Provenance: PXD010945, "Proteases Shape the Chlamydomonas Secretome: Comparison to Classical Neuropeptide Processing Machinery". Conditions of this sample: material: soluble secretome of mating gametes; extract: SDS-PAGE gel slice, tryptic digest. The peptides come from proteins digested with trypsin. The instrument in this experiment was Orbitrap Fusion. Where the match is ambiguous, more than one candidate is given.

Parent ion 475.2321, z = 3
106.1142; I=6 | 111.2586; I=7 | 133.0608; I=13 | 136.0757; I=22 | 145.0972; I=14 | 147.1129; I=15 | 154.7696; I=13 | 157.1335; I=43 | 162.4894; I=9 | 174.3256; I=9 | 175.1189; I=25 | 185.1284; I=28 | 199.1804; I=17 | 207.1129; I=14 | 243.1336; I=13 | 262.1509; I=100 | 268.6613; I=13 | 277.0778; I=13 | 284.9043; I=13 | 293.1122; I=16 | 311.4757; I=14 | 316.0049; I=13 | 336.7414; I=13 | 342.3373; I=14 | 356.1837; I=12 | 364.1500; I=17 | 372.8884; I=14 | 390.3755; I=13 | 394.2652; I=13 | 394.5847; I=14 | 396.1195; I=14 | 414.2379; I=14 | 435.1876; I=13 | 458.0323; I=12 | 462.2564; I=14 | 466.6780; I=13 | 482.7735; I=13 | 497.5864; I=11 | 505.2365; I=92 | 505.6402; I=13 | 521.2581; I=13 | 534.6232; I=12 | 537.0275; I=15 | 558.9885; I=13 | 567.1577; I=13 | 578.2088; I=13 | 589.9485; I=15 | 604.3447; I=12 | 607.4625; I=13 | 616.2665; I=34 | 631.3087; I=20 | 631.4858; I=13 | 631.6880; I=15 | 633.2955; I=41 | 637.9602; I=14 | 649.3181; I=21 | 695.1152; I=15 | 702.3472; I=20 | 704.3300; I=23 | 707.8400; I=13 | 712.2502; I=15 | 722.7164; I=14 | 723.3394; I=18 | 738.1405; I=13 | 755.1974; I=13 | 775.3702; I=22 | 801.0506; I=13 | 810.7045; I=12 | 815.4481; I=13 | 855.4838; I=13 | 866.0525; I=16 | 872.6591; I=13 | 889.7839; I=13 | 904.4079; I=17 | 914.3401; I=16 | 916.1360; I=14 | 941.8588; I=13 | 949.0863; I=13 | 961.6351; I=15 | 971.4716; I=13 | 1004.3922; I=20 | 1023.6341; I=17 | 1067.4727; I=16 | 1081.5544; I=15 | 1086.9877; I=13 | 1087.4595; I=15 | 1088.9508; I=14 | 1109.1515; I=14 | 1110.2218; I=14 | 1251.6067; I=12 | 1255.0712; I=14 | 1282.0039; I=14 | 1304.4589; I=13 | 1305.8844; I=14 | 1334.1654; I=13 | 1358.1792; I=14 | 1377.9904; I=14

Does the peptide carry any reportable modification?
Nope.

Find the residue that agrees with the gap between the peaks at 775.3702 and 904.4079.
Subtraction gives 129.0377, which matches the residue mass of glutamate (E) (129.0426).

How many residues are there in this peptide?
14 residues in total.

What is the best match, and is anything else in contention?
ALTAYEAAQGADSR - very strong

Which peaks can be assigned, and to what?
136.0757 (imm Y); 157.1335 (a2); 175.1189 (y1); 185.1284 (b2); 262.1509 (y2); 364.1500 (internal AYE); 435.1876 (internal AYEA); 505.2365 (y5); 616.2665 (y6-NH3); 631.3087 (b6-H2O); 633.2955 (y6); 649.3181 (b6); 702.3472 (b7-H2O); 704.3300 (y7); 775.3702 (y8); 904.4079 (y9); 1067.4727 (y10)

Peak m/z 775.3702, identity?
The annotation at m/z 775.3702 is y8, which stands for the last 8 residues (AAQGADSR), charge 1+.